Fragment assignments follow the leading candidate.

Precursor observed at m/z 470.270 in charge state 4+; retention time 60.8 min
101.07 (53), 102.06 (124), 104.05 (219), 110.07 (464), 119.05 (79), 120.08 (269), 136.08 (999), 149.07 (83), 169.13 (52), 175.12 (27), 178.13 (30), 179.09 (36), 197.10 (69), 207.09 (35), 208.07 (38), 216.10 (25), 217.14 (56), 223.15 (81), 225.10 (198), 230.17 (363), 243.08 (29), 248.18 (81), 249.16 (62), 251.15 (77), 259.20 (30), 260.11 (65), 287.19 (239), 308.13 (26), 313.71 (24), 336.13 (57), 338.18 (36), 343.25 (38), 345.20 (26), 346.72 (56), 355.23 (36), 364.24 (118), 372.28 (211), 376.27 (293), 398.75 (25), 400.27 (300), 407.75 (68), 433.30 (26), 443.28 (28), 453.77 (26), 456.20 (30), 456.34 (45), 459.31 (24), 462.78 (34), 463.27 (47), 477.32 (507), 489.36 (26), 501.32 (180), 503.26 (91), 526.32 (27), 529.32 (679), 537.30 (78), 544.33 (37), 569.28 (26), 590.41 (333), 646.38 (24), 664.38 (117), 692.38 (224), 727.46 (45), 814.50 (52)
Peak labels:
y1 +K[TMT6plex]	376.27
y2 +T	477.32
y3 +L	590.41
y4 +H	727.46
y4 2+	364.24
y5 +S	814.50
y5 2+	407.75
y7 2+ +MQ	537.30
b1 +[TMT6plex]-G	287.19
b2 +L	400.27
b3 +E	529.32
b4 +Y	692.38
y2-H2O	459.31
y4-H2O 2+	355.23
y5-H2O 2+	398.75
y6-H2O 2+	462.78
y6-NH3 2+	463.27
a1	259.20
a2	372.28
a3	501.32
a4	664.38
internal SH-CO	197.10
internal SH-H2O	207.09
internal QS	216.10
internal HL-CO	223.15
internal SH	225.10
internal HL	251.15
internal MQ	260.11
internal SHL	338.18
imm Q	101.07
imm E	102.06
imm M	104.05
imm H	110.07
imm Y	136.08
whole tag	230.17
Potential peptides: {"[TMT6plex]-GLEYIMQSHLTK[TMT6plex]": "99%"}
PTMs: a TMT 6/10/11-plex tag on the N-terminus and a TMT 6/10/11-plex tag on K12
Elemental formula: C79[13C]8H142N18[15N]2O23S
Calculated mass: 1877.0487 Da
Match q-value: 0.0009
Source protein: Collagen alpha-3(VI) chain (COL6A3, P12111)
Species: Homo sapiens
Precursor neutral mass: 1877.051 Da

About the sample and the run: Source species: Homo sapiens. Conditions of this sample: run type: fraction series; material: corneal stroma tissue (surgical lenticule); clinical group: myopia; tmt channels: low myopia (3 pools) and high myopia (3 pools); fraction: fraction 14. Digestion: trypsin. Fragmentation was carried out by HCD, with Q Exactive as the instrument.